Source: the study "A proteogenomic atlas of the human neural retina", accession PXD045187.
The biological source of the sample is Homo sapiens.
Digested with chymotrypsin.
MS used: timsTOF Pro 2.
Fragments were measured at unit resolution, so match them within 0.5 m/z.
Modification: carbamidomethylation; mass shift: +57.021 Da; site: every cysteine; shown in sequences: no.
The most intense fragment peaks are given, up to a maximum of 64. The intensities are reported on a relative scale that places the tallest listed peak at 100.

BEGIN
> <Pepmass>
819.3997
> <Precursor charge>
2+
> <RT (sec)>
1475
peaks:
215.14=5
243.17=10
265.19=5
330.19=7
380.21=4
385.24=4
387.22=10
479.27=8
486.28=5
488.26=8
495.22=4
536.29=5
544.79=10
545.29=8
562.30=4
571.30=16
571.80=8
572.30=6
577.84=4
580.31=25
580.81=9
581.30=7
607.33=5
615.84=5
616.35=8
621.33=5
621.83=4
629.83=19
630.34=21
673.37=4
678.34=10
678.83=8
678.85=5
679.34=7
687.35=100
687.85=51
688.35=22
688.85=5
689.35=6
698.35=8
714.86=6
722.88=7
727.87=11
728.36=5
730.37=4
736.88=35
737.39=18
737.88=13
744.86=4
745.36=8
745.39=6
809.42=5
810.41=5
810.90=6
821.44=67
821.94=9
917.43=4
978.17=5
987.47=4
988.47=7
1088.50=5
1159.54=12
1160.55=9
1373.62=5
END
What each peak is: y2 +VF (265.19); y3 +D (380.21); y4 +V (479.27); y13²⁺ (698.35); b2 +LE (243.17); b3 +S (330.19); b5 +SA (488.26); b6 +K (616.35); b7 +E (745.36); b9 +NQ (987.47); b10 +T (1088.50); b10²⁺ (544.79); b11 +A (1159.54); b11²⁺ (580.31); b12²⁺ +V (629.83); b13 +D (1373.62); b13²⁺ (687.35); b14²⁺ +V (736.88); b7-NH3 (728.36); b11-H2O²⁺ (571.30); a2 (215.14); parent-H2O²⁺ (810.41); b11 isotope (1160.55)
Likeliest peptide: LESSAKENQTAVDVF
Estimated probability: 99%
Modified residues: none
Calculated monoisotopic mass: 1636.7944 Da
Precursor mass error: -5.8 ppm
Backbone bonds with an ion: 11 of 14
Source protein: GTP-binding protein Rheb (RHEB, Q15382)
Position in protein: 146-160
Neutral mass: 1636.785 Da